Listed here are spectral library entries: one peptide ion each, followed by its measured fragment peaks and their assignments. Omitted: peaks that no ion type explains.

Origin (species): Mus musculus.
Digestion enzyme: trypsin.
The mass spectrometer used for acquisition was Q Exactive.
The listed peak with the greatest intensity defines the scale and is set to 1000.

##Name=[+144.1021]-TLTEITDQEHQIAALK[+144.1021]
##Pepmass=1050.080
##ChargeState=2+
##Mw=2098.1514
110.071, 303 imm. H
145.109, 344 intact tag
218.162, 409 a(1)
231.097, 66 int TE
246.157, 599 b(1)
249.098, 74 int EH-H2O
266.124, 160 int HQ
267.109, 96 int EH
291.214, 1000 y(1)
331.248, 94 a(2)
359.241, 364 b(2)
379.209, 87 int HQI
395.166, 189 int QEH
404.298, 494 y(2)
432.292, 68 a(3)
442.278, 503 b(3)-H2O
460.289, 260 b(3)
475.335, 412 y(3)
508.251, 69 int EHQI
546.374, 460 y(4)
561.336, 169 a(4)
571.321, 305 b(4)-H2O
589.331, 974 b(4)
656.834, 90 b(10)++
659.459, 271 y(5)
702.415, 292 b(5)
720.858, 73 b(11)++
770.493, 111 y(6)-NH3
785.448, 70 b(6)-H2O
787.516, 171 y(6)
803.465, 72 b(6)
918.490, 139 b(7)
924.572, 192 y(7)
1175.595, 91 b(9)
1312.654, 64 b(10)
1397.755, 65 y(11)
//
Confidence: near certain, 99%

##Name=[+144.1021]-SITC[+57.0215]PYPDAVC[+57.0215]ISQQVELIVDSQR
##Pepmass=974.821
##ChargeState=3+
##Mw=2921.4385
101.071, 77 imm. Q
133.043, 158 imm. C(cam)
136.076, 99 imm. Y
145.109, 78 intact tag
175.119, 330 y(1)
213.087, 368 int PD
216.098, 238 int SQ
229.118, 101 int VE
232.141, 164 b(1)
246.127, 286 int C[+57.0215]I-CO
260.106, 68 int VC[+57.0215]
274.122, 111 int C[+57.0215]I
284.124, 504 int PDA
303.177, 92 y(2)
342.202, 87 int VEL
343.143, 70 int C[+57.0215]IS-H2O
344.156, 115 int SQQ
345.225, 238 b(2)
361.154, 84 int C[+57.0215]IS
373.182, 79 y(3)-NH3
383.192, 150 int PDAV
390.209, 1000 y(3)
421.153, 78 int C[+57.0215]PY
428.262, 252 b(3)-H2O
446.273, 237 b(3)
473.203, 67 int PYPD
488.208, 81 y(4)-NH3
505.237, 368 y(4)
543.223, 95 int PDAVC[+57.0215]
578.309, 193 a(4)
588.293, 186 b(4)-H2O
604.305, 489 y(5)
606.304, 837 b(4)
703.357, 118 b(5)
717.390, 381 y(6)
830.474, 343 y(7)
838.426, 312 a(6)
866.420, 869 b(6)
941.509, 88 y(8)-H2O
959.516, 511 y(8)
1058.585, 365 y(9)
1078.500, 219 b(8)
1149.537, 227 b(9)
1169.621, 98 y(10)-NH3
1186.642, 163 y(10)
1248.606, 162 b(10)
1297.677, 68 y(11)-NH3
1314.702, 81 y(11)
1401.734, 193 y(12)
//
Confidence: near certain, 99%

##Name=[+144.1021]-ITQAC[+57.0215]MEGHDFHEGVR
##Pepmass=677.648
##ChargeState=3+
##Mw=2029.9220
104.053, 106 imm. M
110.071, 770 imm. H
133.043, 233 imm. C(cam)
145.109, 1000 intact tag
158.092, 163 y(1)-NH3
167.093, 138 int GH-CO
175.119, 708 y(1)
195.088, 123 int GH
230.113, 189 int TQ
230.198, 111 a(1)
253.093, 100 int HD
258.193, 214 b(1)
285.134, 87 int FH
299.158, 103 y(5)++
301.150, 119 int TQA
310.114, 91 int GHD
331.208, 446 y(3)
359.241, 126 b(2)
400.160, 90 int HDF
460.250, 285 y(4)
487.299, 457 b(3)
498.736, 142 y(8)++
527.244, 85 y(9)++
558.337, 488 b(4)
597.309, 377 y(5)
644.282, 150 b(10)++
690.371, 116 a(5)
718.369, 398 b(5)
744.379, 894 y(6)
849.406, 103 b(6)
859.405, 702 y(7)
978.450, 112 b(7)
996.462, 174 y(8)
1035.475, 128 b(8)
1036.465, 88 y(9)-NH3
1053.484, 365 y(9)
1182.531, 173 y(10)
1313.565, 103 y(11)
//
Confidence: near certain, 99%

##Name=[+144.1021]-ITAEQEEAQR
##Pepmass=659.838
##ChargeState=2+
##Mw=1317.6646
101.071, 82 imm. Q
102.055, 84 imm. E
112.087, 90 imm. R-NH3
145.108, 963 intact tag
158.092, 204 y(1)-NH3
173.092, 108 int TA
175.119, 1000 y(1)
200.103, 115 int AQ
201.087, 98 int AE
230.198, 214 a(1)
240.098, 199 int EQ-H2O
241.082, 172 int EE-H2O
258.108, 229 int EQ
258.193, 284 b(1)
259.092, 84 int EE
286.151, 184 y(2)-NH3
302.135, 82 int TAE
303.177, 128 y(2)
311.135, 66 int AEQ-H2O
329.145, 111 int AEQ
357.188, 75 y(3)-NH3
359.241, 116 b(2)
369.140, 138 int EQE-H2O
374.214, 454 y(3)
387.150, 126 int EQE
412.268, 72 b(3)-H2O
430.192, 69 int TAEQ
430.278, 182 b(3)
458.189, 96 int AEQE
503.257, 314 y(4)
632.300, 118 y(5)
687.379, 118 b(5)
743.332, 106 y(6)-NH3
760.357, 296 y(6)
816.422, 101 b(6)
871.391, 67 y(7)-H2O
889.402, 207 y(7)
960.438, 317 y(8)
1044.466, 69 y(9)-NH3
1061.486, 843 y(9)
//
Confidence: near certain, 99%